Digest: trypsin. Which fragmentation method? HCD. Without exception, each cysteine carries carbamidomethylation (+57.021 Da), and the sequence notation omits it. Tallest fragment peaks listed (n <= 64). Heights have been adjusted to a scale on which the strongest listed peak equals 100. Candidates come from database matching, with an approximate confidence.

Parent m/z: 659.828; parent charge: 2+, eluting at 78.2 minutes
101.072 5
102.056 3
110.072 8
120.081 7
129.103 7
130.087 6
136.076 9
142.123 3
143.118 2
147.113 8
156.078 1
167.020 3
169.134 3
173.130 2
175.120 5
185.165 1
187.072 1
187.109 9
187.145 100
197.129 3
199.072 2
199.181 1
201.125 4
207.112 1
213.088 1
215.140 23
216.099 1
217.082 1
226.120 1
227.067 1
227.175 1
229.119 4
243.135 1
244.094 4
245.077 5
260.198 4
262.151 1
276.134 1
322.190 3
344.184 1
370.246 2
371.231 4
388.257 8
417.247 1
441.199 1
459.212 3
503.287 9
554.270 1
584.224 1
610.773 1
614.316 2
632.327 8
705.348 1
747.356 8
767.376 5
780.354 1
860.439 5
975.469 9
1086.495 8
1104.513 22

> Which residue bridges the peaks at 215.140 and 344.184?
The gap comes to 129.044. The residue that fits is glutamate (E), residue mass 129.043.

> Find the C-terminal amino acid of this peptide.
Lysine, written K.

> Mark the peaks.
147.11: y1 | 260.20: y2 | 388.26: y3 | 503.29: y4 | 632.33: y5 | 747.36: y6 | 860.44: y7 | 975.47: y8 | 1104.51: y9 | 215.14: b2 | 344.18: b3 | 459.21: b4 | 129.10: y1-H2O | 130.09: y1-NH3 | 370.25: y3-H2O | 371.23: y3-NH3 | 614.32: y5-H2O | 1086.50: y9-H2O | 197.13: b2-H2O | 441.20: b4-H2O | 187.15: a2 | 201.13: int. DL-CO | 216.10: int. N[Deamidated]Q-CO | 217.08: int. ED-CO | 227.07: int. ED-H2O | 229.12: int. DL | 243.14: int. IE | 244.09: int. N[Deamidated]Q | 245.08: int. ED | 101.07: Q immonium | 102.06: E immonium

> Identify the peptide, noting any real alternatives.
1) TIEDLDEN[Deamidated]QLK [99%]